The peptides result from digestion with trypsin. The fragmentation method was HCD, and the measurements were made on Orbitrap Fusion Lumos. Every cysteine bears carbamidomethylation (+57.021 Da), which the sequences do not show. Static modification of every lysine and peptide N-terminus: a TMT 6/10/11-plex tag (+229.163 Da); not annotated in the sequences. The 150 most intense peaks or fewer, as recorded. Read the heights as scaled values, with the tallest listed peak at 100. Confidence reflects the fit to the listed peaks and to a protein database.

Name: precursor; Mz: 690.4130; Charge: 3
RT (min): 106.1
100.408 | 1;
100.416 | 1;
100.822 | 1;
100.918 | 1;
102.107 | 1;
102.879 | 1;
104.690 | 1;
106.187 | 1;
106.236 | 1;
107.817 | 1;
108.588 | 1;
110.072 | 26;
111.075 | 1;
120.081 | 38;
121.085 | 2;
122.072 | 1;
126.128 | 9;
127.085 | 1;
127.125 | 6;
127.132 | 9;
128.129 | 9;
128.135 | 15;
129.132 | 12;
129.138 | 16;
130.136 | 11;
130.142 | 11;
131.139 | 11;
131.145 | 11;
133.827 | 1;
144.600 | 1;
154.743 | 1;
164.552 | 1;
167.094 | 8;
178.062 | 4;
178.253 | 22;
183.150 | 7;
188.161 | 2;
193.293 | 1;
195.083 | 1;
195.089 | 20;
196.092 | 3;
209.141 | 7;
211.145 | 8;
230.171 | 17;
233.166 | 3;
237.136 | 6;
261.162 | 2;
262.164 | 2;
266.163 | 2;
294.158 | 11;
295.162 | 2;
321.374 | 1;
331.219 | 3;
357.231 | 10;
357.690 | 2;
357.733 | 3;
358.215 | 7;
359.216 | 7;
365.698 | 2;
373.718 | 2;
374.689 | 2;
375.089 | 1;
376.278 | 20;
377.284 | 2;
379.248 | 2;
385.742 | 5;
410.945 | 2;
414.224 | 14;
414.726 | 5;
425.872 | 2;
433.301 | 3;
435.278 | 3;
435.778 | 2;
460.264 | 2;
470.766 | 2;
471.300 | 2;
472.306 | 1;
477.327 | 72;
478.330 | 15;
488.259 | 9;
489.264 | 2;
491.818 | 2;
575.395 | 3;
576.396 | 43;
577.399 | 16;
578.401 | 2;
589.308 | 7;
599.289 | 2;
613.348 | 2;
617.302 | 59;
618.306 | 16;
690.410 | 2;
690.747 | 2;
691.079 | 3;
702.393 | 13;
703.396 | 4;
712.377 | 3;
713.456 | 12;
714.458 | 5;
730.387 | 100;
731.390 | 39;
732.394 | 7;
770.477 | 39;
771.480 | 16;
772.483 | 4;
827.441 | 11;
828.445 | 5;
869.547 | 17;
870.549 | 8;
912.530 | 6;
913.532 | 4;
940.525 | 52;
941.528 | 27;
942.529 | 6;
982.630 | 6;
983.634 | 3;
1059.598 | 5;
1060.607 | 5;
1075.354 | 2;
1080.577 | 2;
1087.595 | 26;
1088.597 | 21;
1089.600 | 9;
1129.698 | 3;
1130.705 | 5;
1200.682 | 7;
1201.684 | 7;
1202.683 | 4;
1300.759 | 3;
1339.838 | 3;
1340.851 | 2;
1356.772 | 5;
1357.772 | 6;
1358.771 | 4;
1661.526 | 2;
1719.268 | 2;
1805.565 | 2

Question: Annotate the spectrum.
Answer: 376.278: y(1); 477.327: y(2); 576.396: y(3); 713.456: y(4); 357.231: y(4)(2+); 770.477: y(5); 385.742: y(5)(2+); 869.547: y(6); 435.278: y(6)(2+); 982.630: y(7); 491.818: y(7)(2+); 1129.698: y(8); 1339.838: y(10); 488.259: b(2); 617.302: b(3); 730.387: b(4); 827.441: b(5); 940.525: b(6); 1087.595: b(7); 1200.682: b(8); 1356.772: b(10); 599.289: b(3)-H2O; 712.377: b(4)-H2O; 331.219: a(1); 460.264: a(2); 589.308: a(3); 702.393: a(4); 912.530: a(6); 1059.598: a(7); 690.410: precursor(3+); 167.094: int(GH-CO); 183.150: int(IP-CO); 195.089: int(GH); 209.141: int(HV-CO); 211.145: int(IP); 233.166: int(IF-CO); 237.136: int(HV); 261.162: int(IF); 294.158: int(VGH); 358.215: int(PIF); 471.300: int(IPIF); 110.072: immonium H; 120.081: immonium F; 230.171: cleaved tag; 126.128: reporter; 127.125: reporter; 127.132: reporter; 128.129: reporter; 128.135: reporter; 129.132: reporter; 129.138: reporter; 130.136: reporter; 130.142: reporter; 131.139: reporter; 131.145: reporter; 111.075: immonium H 13C; 121.085: immonium F 13C; 196.092: int(GH) 13C; 295.162: int(VGH) 13C; 357.733: y(4)(2+) 13C; 377.284: y(1) 13C; 435.778: y(6)(2+) 13C; 478.330: y(2) 13C; 489.264: b(2) 13C; 577.399: y(3) 13C; 578.401: y(3) 13C2; 618.306: b(3) 13C; 690.747: precursor(3+) 13C; 691.079: precursor(3+) 13C2; 703.396: a(4) 13C; 714.458: y(4) 13C; 731.390: b(4) 13C; 732.394: b(4) 13C2; 771.480: y(5) 13C; 772.483: y(5) 13C2; 828.445: b(5) 13C; 870.549: y(6) 13C; 913.532: a(6) 13C; 941.528: b(6) 13C; 942.529: b(6) 13C2; 983.634: y(7) 13C; 1060.607: a(7) 13C; 1088.597: b(7) 13C; 1089.600: b(7) 13C2; 1201.684: b(8) 13C; 1202.683: b(8) 13C2; 1340.851: y(10) 13C; 1357.772: b(10) 13C; 1358.771: b(10) 13C2

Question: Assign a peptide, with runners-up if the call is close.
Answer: EEEIPIFLVGHVTK
How sure: very strong
Next best: -

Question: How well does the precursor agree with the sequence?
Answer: Against the calculated m/z of 690.4064, the error is +9.5 ppm.